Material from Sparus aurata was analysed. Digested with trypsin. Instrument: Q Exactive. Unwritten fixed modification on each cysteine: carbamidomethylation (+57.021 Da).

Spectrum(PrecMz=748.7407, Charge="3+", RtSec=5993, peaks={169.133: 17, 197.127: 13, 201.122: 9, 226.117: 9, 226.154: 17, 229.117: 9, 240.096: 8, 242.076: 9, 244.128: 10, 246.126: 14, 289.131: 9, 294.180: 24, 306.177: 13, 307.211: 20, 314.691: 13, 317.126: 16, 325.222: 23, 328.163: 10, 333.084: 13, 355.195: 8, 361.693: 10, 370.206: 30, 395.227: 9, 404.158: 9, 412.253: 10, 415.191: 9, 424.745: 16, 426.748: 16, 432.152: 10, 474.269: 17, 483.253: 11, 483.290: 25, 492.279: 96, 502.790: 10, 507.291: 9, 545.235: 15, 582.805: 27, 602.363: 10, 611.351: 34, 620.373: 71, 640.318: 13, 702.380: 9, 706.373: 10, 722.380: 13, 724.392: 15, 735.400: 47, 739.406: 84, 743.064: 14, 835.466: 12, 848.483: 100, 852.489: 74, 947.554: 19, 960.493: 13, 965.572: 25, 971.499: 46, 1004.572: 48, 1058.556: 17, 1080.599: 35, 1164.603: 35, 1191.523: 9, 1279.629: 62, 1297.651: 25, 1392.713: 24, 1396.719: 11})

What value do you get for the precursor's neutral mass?
Take the m/z, subtract 1.00728, multiply what remains by 3, and you get 2243.200 Da.

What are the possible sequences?
1. KPVSAQQLLDCGVLDKPTFK (high)

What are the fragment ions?
169.13 = int PV-CO; 197.13 = int PV; 201.12 = int LD-CO; 226.15 = b(2); 229.12 = int LD; 244.13 = int DK; 294.18 = y(2); 306.18 = b(6)++; 307.21 = b(3)-H2O; 317.13 = int CGV; 325.22 = b(3); 333.08 = int DCG; 355.20 = int PVSA; 361.69 = b(7)-NH3++; 370.21 = b(7)++; 395.23 = y(3); 412.25 = b(4); 415.19 = int SAQQ; 424.75 = y(7)++; 426.75 = b(8)++; 432.15 = int DCGV; 474.27 = y(4)-H2O; 483.25 = int PVSAQ; 483.29 = b(5); 492.28 = y(4); 502.79 = y(9)++; 582.81 = y(10)++; 602.36 = y(5)-H2O; 611.35 = b(6); 620.37 = y(5); 640.32 = y(11)++; 722.38 = b(7)-NH3; 735.40 = y(6); 739.41 = b(7); 743.06 = precursor-NH3+++; 835.47 = b(8)-NH3; 848.48 = y(7); 852.49 = b(8); 947.55 = y(8); 960.49 = y(17)++; 965.57 = b(9); 1004.57 = y(9); 1058.56 = y(19)++; 1080.60 = b(10); 1164.60 = y(10); 1279.63 = y(11); 1297.65 = b(12); 1392.71 = y(12); 1396.72 = b(13)

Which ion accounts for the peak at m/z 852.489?
The ion observed at m/z 852.489 is b(8). It represents the first 8 residues (KPVSAQQL), charge 1+.

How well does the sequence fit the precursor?
That is an error of +0.8 ppm, since the calculated m/z is 748.7401.

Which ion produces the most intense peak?
m/z: 848.483 | Ion: y(7) | Description: the last 7 residues (LDKPTFK), charge 1+

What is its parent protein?
Desmoplakin b (LOC115591463, A0A671W225), residues 3164 to 3183.